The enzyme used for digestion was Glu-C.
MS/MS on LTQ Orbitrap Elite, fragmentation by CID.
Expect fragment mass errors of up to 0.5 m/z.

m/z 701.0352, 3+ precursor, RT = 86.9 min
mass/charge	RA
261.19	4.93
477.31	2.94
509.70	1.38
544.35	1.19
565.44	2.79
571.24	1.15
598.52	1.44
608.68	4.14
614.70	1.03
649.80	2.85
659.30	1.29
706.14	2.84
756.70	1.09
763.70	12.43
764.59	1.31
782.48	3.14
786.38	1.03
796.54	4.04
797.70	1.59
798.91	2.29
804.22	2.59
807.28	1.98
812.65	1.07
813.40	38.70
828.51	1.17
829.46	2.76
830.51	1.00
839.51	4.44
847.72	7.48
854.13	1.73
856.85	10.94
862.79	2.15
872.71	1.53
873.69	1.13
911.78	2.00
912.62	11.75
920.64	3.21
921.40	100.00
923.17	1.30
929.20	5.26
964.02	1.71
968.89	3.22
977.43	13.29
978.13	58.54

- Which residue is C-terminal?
  Glutamate, E.

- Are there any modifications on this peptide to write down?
  The answer is no.

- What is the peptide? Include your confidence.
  {"IKDQIVVKDEEIDVSELE": "99%"}

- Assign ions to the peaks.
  {"b16^2": 921.40, "b14^2": 813.40, "b17^2": 977.43, "b13^2": 763.70, "b15^2": 856.85, "b15-H2O^2": 847.72, "y2": 261.19, "b7": 796.54, "y4": 477.31, "b12^2": 706.14, "b7 isotope": 797.70}

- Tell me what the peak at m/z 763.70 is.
  The peak at m/z 763.70 is assigned to b13^2, which represents the first 13 residues (IKDQIVVKDEEID), charge 2+.

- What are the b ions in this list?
  b7, b12, b13, b14, b15, b16 and b17.

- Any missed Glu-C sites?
  3, namely after E10, E11 and E16.

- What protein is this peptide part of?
  Eukaryotic translation initiation factor 3 subunit B (SPAC25G10.08, Q10425), residues 9 to 26.